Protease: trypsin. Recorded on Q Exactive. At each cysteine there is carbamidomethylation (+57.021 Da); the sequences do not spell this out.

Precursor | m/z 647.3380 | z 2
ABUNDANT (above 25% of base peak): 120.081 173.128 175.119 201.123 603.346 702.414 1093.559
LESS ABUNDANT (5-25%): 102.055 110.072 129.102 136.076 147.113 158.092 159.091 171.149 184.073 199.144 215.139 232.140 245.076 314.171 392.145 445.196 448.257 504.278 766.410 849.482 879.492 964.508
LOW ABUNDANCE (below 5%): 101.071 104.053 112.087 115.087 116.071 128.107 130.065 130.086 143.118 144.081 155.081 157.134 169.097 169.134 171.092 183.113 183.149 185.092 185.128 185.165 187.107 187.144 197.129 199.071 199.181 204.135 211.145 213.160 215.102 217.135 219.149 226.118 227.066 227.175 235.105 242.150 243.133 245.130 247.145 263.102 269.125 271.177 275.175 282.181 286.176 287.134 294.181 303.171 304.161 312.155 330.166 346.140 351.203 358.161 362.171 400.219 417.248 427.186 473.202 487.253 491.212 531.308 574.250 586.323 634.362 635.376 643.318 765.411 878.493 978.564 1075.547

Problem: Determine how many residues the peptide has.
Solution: Peptide length = 11 residues.

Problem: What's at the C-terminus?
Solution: The residue is arginine (R).

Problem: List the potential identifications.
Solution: SLEDFVVSLQ(+0.98)R (high, 99%)

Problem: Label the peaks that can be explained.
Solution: 175.119 y1, 304.161 y2, 417.248 y3, 504.278 y4, 603.346 y5, 702.414 y6, 849.482 y7, 964.508 y8, 1093.559 y9, 201.123 b2, 330.166 b3, 445.196 b4, 158.092 y1-NH3, 287.134 y2-NH3, 400.219 y3-NH3, 487.253 y4-NH3, 586.323 y5-NH3, 1075.547 y9-H2O, 183.113 b2-H2O, 312.155 b3-H2O, 427.186 b4-H2O, 574.250 b5-H2O, 173.128 a2, 169.097 VS-H2O internal, 171.149 VV-CO internal, 187.107 VS internal, 199.144 VV internal, 215.139 LE-CO internal, 219.149 FV-CO internal, 227.066 ED-H2O internal, 243.133 LE internal, 245.076 ED internal, 247.145 FV internal, 263.102 DF internal, 286.176 VVS internal, 358.161 LED internal, 362.171 DFV internal, 392.145 EDF internal, 491.212 EDFV internal, 102.055 Imm-E, 112.087 Imm-R-NH3, 120.081 Imm-F